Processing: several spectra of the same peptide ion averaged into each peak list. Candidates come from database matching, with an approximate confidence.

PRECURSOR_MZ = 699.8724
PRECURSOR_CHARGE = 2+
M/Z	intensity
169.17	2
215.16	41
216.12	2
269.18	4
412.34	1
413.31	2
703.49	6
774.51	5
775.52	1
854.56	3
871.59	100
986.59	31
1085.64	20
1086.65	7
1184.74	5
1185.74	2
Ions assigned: b2+ = 215.16 | b4+ = 413.31 | y6+ = 703.49 | y7+ = 774.51 | y7+ 13C = 775.52 | y8+ = 871.59 | y9+ = 986.59 | y10+ = 1085.64 | y10+ 13C = 1086.65 | y11+ = 1184.74 | y11+ 13C = 1185.74
Likeliest peptide: DVVVDPATGLWAR
Match confidence: confident, 99%
Modified residues: none; Elemental formula: C63H99N17O19; Order taken from the database: D1-V2, T8-R13

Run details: Sample from Zea mays. Fragmentation used: HCD. Fragment m/z values are accurate only to about 0.5.